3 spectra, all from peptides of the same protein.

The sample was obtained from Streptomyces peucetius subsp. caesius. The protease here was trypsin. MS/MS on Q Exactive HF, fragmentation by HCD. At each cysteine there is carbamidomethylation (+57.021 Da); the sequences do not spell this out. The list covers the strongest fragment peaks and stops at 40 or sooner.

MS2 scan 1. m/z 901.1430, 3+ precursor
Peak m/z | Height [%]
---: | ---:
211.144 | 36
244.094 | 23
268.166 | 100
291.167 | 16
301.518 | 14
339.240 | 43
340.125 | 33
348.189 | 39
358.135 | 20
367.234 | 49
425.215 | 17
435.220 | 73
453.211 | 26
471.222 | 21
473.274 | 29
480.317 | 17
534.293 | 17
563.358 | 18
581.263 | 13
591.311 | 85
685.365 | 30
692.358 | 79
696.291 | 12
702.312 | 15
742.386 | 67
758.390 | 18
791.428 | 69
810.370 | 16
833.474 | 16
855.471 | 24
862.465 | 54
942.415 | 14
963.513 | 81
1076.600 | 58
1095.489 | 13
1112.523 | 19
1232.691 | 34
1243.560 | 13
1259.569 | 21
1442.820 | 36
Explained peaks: 291.167 y3 +SGK, 348.189 y4 +G, 435.220 y5 +S, 534.293 y6 +V, 591.311 y7 +G, 692.358 y8 +T, 791.428 y9 +V, 862.465 y10 +A, 963.513 y11 +T, 1076.600 y12 +L, 1232.691 y14 +GV, 1442.820 y16 +PL, 244.094 b2 +EN, 358.135 b3 +N, 471.222 b4 +L, 942.415 b8, 1112.523 b10 +VA, 340.125 b3-H2O, 453.211 b4-H2O, 581.263 b5-H2O, 696.291 b6-H2O, 810.370 b7-NH3, 1095.489 b10-NH3, 211.144 internal PL, 268.166 internal PLG, 367.234 internal PLGV, 480.317 internal PLGVL
Proposed sequence: ENNLQDIDVAFPLGVLTAVTGVSGSGK
Estimated confidence: near certain

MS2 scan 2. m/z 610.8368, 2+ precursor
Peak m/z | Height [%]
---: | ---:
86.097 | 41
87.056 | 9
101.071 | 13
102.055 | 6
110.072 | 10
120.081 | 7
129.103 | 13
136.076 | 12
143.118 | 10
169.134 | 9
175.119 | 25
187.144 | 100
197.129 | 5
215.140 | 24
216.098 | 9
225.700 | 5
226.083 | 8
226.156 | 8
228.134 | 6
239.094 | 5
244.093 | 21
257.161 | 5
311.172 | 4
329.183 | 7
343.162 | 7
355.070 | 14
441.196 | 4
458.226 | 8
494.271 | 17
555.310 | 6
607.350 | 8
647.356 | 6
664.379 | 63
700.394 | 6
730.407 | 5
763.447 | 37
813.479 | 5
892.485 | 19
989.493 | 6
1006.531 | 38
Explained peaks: 175.119 y1 +R, 494.271 y4 +GYV, 664.379 y6 +GL, 763.447 y7 +V, 892.485 y8 +E, 1006.531 y9 +N, 215.140 b2 +TL, 329.183 b3 +N, 458.226 b4 +E, 257.161 y2-NH3, 647.356 y6-NH3, 197.129 b2-H2O, 311.172 b3-H2O, 441.196 b4-NH3, 187.144 a2, 216.098 internal NE-CO, 226.083 internal NE-H2O, 228.134 internal LN, 244.093 internal NE, 343.162 internal NEV, 86.097 L/I immonium, 87.056 N immonium, 102.055 E immonium, 136.076 Y immonium
Proposed sequence: TLNEVGLGYVR
Estimated confidence: near certain

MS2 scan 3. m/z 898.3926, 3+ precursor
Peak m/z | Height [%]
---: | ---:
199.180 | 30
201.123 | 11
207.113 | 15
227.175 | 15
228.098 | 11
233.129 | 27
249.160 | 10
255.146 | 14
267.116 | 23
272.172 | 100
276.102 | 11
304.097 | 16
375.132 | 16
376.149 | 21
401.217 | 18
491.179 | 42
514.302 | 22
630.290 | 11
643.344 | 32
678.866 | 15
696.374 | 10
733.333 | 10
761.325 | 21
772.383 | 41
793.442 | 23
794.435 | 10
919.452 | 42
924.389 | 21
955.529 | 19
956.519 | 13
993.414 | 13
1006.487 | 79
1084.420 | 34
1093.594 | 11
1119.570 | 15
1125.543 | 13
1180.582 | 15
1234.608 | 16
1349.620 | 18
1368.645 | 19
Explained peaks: 272.172 y2 +PR, 401.217 y3 +E, 514.302 y4 +L, 643.344 y5 +E, 772.383 y6 +E, 919.452 y7 +F, 1006.487 y8 +S, 1119.570 y9 +L, 1234.608 y10 +D, 1349.620 y11 +D, 761.325 b6, 924.389 b7 +Y, 1084.420 b8 +C, 255.146 y2-NH3, 267.116 a2, 733.333 a6, 201.123 internal LS, 376.149 internal PYD, 491.179 internal PYDD
Proposed sequence: MYSEHLYCPYDDLSFEELEPR
Estimated confidence: near certain

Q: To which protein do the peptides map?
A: UvrABC system protein A (uvrA, A0ABY6I6B4).

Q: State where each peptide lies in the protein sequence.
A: MYSEHLYCPYDDLSFEELEPR (250-270), ENNLQDIDVAFPLGVLTAVTGVSGSGK (626-652), TLNEVGLGYVR (817-827).

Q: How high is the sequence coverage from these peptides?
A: Coverage by residue: 59 of 991 (6%).